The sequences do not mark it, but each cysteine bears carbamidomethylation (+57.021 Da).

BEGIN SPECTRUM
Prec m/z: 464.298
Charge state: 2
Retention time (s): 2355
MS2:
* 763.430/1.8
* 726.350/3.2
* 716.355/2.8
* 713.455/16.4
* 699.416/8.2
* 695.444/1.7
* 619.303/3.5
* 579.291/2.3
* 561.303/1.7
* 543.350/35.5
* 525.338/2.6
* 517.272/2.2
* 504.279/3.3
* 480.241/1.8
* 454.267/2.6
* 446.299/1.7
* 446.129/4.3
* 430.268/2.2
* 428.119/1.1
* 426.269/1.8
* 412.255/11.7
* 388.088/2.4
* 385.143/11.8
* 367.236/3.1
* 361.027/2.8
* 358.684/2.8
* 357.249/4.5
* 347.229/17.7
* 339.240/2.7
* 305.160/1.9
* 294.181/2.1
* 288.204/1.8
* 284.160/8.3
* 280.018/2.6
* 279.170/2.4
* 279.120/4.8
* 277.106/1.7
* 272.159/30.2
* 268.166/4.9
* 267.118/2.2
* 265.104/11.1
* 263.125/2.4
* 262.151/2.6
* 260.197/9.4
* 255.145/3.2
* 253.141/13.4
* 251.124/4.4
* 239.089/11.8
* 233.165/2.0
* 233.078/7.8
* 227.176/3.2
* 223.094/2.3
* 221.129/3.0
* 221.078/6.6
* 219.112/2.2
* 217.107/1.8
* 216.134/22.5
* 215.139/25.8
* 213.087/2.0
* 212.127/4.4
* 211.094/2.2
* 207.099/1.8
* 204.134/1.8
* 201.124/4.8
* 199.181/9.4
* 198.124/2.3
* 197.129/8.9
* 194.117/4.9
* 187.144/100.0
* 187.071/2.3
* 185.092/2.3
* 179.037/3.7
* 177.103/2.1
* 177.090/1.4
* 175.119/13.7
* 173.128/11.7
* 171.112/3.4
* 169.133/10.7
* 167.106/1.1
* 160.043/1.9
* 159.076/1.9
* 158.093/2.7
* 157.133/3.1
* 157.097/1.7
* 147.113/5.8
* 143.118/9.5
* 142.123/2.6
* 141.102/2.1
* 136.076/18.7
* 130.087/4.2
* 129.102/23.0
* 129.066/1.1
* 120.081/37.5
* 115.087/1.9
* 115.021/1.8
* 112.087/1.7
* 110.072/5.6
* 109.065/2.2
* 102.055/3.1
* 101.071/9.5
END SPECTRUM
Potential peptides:
1. TLGLPVSKL, probability 0.99
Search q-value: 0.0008
Residues whose order the peaks leave open: T1-L2, K8-L9
Assignments: y_2 +KL at 260.197 | y_3 +S at 347.229 | y_4 +V at 446.299 | y_5 +P at 543.350 | y_7 +GL at 713.455 | b_2 +TL at 215.139 | b_3 +G at 272.159 | y_5-H2O at 525.338 | y_7-H2O at 695.444 | b_2-H2O at 197.129 | b_4-H2O at 367.236 | a_2 at 187.144 | int(GLP) at 268.166 | int(PVS) at 284.160 | int(PVSK) at 412.255

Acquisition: Material from Nicotiana benthamiana was analysed. Experimental condition: material: leaf GFP affinity capture eluate; extract: GFP-Trap pull-down, in-gel trypsin digest. Peptides were produced with trypsin as the protease. Acquisition instrument: Q Exactive.